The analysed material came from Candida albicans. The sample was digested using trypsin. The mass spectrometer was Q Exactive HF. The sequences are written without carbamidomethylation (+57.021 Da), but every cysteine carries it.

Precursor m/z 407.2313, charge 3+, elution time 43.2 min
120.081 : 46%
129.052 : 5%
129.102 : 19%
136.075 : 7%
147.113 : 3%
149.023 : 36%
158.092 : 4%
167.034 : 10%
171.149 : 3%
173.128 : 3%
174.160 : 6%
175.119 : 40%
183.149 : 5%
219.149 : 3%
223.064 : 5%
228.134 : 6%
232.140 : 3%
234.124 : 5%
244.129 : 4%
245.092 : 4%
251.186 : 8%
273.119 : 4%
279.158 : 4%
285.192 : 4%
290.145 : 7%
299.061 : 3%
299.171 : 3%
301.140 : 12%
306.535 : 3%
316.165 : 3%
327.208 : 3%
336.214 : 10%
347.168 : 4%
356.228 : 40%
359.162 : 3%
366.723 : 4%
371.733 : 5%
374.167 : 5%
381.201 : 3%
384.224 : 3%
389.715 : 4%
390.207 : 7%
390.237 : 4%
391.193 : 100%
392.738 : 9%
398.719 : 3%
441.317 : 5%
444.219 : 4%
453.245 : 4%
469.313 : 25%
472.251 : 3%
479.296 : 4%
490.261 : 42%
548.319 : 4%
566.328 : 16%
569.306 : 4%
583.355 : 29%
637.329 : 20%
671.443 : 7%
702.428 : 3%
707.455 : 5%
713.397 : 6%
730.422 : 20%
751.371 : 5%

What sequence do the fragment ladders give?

The precursor has m/z 407.2313 and charge 3+, which gives a neutral mass of 1218.672 Da.

Here is the y series, read from the C-terminus and starting from water plus a proton (19.018):
y1 175.119: +156.101 = R
y2 290.145: +115.026 = D
y3 391.193: +101.048 = T
y4 490.261: +99.068 = V
y5 637.329: +147.068 = F
y6 751.371: +114.042 = N
Step from the final y ion to the whole peptide (MH+): 468.31 = an unassigned stretch

The b-ion series, read from the N-terminus, with a start of 1.007 (one proton):
b ion 285.192: +284.185 = possibly K + R
b ion 356.228: +71.036 = A
b ion 469.313: +113.085 = L/I
b ion 583.355: +114.042 = N
b ion 730.422: +147.067 = F

From these steps alone: [gap 284.185]ALNFVTDR. L stands for leucine or isoleucine, which have the same mass.

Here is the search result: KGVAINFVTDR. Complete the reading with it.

- KGV: calculated 284.185, observed 284.185
The whole peptide comes to 1218.672 Da, against 1218.672 measured.

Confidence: 99%
Annotated peaks: [(120.081, "Imm-F"), (158.092, "y1-NH3"), (175.119, "y1"), (228.134, "int. IN"), (273.119, "y2-NH3"), (285.192, "b3"), (290.145, "y2"), (299.171, "int. AIN"), (356.228, "b4"), (374.167, "y3-NH3"), (391.193, "y3"), (441.317, "a5"), (469.313, "b5"), (472.251, "y4-H2O"), (490.261, "y4"), (566.328, "b6-NH3"), (583.355, "b6"), (637.329, "y5"), (702.428, "a7"), (713.397, "b7-NH3"), (730.422, "b7"), (751.371, "y6")]